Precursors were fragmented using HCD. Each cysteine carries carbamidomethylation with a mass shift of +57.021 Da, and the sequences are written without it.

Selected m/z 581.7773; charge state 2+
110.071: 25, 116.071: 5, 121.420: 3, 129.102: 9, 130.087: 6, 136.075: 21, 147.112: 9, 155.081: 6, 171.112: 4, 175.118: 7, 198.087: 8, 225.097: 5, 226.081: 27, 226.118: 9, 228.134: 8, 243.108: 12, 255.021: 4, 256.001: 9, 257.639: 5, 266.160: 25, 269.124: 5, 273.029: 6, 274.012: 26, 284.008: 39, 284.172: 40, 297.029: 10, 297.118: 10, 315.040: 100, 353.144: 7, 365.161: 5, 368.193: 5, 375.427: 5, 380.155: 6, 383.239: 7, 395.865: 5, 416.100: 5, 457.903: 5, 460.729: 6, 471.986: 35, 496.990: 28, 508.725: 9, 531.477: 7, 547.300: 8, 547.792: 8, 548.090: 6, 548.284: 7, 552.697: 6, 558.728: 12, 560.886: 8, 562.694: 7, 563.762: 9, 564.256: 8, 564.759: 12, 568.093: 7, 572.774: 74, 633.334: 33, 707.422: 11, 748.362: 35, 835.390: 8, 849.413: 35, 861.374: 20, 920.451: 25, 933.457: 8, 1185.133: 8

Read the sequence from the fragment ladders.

In neutral form, the 2+ precursor at m/z 581.7773 has a mass of 1161.540 Da.

y ladder, read from the C-terminal end, beginning with water plus a proton (19.018):
y1 147.112: +128.094 = K
y2 284.172: +137.060 = H
y3 383.239: +99.067 = V
y5 633.334: +250.095 = a gap that may be S + Y (this step gives no order)
y6 748.362: +115.028 = D
y7 849.413: +101.051 = T
y8 920.451: +71.038 = A
Remainder from the last y ion to MH+: 242.10 = a gap that may be N + Q (this step gives no order)

What the steps support is (242.10 Da)ATD(250.095 Da)VHK; they leave the rest open.

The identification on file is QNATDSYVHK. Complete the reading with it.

- QN: calculated 242.102, observed 242.10
- SY: calculated 250.095, observed 250.095
Peptide mass: 1161.541 Da (calculated).

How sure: confident, 99%
Matched peaks: 110.071 = H immonium | 129.102 = y1-H2O | 130.087 = y1-NH3 | 136.075 = Y immonium | 147.112 = y1 | 225.097 = b2-H2O | 226.081 = b2-NH3 | 243.108 = b2 | 266.160 = y2-H2O | 284.172 = y2 | 297.118 = b3-NH3 | 383.239 = y3 | 460.729 = y8 2+ | 508.725 = b9 2+ | 572.774 = prec-H2O 2+ | 633.334 = y5 | 748.362 = y6 | 849.413 = y7 | 861.374 = b8-H2O | 920.451 = y8